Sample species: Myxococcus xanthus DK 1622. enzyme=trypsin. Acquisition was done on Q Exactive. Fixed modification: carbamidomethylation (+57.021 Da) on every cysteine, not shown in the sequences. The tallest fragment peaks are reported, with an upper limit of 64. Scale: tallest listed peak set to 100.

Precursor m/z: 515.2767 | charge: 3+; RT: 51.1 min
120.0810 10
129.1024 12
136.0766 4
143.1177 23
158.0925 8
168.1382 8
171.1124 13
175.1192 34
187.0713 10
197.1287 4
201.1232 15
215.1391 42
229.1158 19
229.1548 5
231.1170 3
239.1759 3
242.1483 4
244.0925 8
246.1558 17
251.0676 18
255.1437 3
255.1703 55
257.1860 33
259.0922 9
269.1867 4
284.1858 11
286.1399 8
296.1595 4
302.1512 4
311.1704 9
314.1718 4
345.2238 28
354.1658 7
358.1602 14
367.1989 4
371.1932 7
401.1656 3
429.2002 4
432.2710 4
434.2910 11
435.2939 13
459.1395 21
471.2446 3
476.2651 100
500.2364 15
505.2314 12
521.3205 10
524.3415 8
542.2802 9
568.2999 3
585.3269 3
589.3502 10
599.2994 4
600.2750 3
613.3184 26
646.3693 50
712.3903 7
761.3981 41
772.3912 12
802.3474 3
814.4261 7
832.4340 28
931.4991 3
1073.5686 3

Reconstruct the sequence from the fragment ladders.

Neutral precursor mass: 1542.808 Da, from m/z 515.2767 at charge 3+.

Start at 19.018 (water plus a proton) and follow the y series from the C-terminus:
y1 175.1192: +156.1014 = R
y2 246.1558: +71.0366 = A
y3 345.2238: +99.0680 = V
y4 476.2651: +131.0413 = M
y5 589.3502: +113.0851 = L/I
y6 646.3693: +57.0191 = G
y7 761.3981: +115.0288 = D
y8 832.4340: +71.0359 = A
y9 931.4991: +99.0651 = V
y11 1073.5686: +142.0695 = a mass that would fit A + A
Gap between the last y ion and the whole peptide (MH+): 470.25 = a stretch that the mass alone does not identify

The b series is read from the N-terminus and starts from a proton (1.007):
b2 229.1158: +228.1085 = a mass that would fit D + L/I, or E + V, or M + P
b3 358.1602: +129.0444 = E
b4 471.2446: +113.0844 = L/I
b5 542.2802: +71.0356 = A
b6 613.3184: +71.0382 = A
b7 712.3903: +99.0719 = V

Together the steps give [gap 228.1085]ELAAVADGLMVAR, with each open stretch written as its mass. Read L as L or I.

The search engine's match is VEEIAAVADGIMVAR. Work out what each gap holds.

228.1085: VE, 228.111 by calculation
The peptide's calculated mass is 1542.808 Da.

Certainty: 99%
Peak annotations:
143.12: internal AV-CO
158.09: y1-NH3
171.11: internal AV
175.12: y1
187.07: internal AD
201.12: a2
229.12: b2
231.12: internal MV
242.15: internal AAV
244.09: internal ADG
246.16: y2
259.09: internal EE
286.14: internal VAD
296.16: internal EIA-H2O
302.15: internal GIM
314.17: internal EIA
345.22: y3
358.16: b3
471.24: b4
476.27: y4
542.28: b5
585.33: y12-NH3^2
589.35: y5
613.32: b6
646.37: y6
712.39: b7
761.40: y7
814.43: y8-H2O
832.43: y8
931.50: y9
1073.57: y11